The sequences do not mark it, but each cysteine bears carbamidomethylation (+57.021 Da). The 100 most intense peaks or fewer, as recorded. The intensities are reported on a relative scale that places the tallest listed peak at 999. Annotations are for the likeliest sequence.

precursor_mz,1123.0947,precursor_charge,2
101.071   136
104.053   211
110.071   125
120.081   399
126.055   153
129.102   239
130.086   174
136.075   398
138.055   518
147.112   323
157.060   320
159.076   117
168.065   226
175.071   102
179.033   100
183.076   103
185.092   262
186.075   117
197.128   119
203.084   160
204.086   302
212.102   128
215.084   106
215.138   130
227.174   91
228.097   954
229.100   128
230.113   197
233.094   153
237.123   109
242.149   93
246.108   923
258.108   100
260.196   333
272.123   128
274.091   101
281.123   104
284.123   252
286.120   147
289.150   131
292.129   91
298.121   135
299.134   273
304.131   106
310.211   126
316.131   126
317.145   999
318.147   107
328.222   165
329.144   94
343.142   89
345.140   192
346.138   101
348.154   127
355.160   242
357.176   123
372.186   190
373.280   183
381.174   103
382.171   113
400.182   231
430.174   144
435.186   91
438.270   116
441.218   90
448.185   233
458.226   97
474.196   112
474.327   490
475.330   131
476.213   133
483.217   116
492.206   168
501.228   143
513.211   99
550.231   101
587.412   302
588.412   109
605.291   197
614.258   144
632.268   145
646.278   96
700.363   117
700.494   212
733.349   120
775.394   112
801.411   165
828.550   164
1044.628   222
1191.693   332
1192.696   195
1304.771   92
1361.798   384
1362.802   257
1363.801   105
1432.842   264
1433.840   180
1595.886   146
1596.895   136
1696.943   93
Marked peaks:
317.145: b4
228.097: b3-H2O
246.108: b3
474.327: y4
120.081: imm. F
136.075: imm. Y
1361.798: y12
260.196: y2
1191.693: y10
147.112: y1
157.060: b2-H2O
587.412: y5
299.134: b4-H2O
1432.842: y13
1362.802: y12 iso1
129.102: y1-H2O
448.185: b5
1044.628: y9
700.494: y6
104.053: imm. M
230.113: internal-SAA
1192.696: y10 iso1
345.140: internal-TDQ
373.280: y3
1433.840: y13 iso1
130.086: y1-NH3
492.206: internal-FTDQ
328.222: internal-LLT
828.550: y7
203.084: internal-AM
233.094: internal-MT
286.120: internal-AMT-H2O
1595.886: y14
632.268: b7-H2O
430.174: b5-H2O
101.071: imm. Q
1596.895: y14 iso1
289.150: a4
475.330: y4 iso1
215.138: internal-LT
212.102: internal-SAA-H2O
229.100: b3-H2O iso1
310.211: internal-LLT-H2O
357.176: internal-DQL
197.128: internal-LT-H2O
159.076: internal-SA
588.412: y5 iso1
318.147: b4 iso1
215.084: internal-MT-H2O
304.131: internal-AMT
1363.801: y12 iso2
175.071: b2
458.226: internal-TDQL
242.149: internal-QL
1696.943: y15
1304.771: y11
292.129: internal-YAG
227.174: internal-LL
Likeliest peptide: SSAAMTTYAGIFTDQLLTLLK - very high
Calculated monoisotopic mass: 2244.1712 Da; Precursor error: +1.6 ppm; Bonds covered: 18 of 20; Source protein: Apolipoprotein C-II (Apoc2, G3V8D4); Species: Rattus norvegicus; Observed mass: 2244.175 Da

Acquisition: organism=Rattus norvegicus. Sample details: method: nanoLC-MS/MS, data-dependent acquisition, label-free. Enzymatic digestion was performed using trypsin.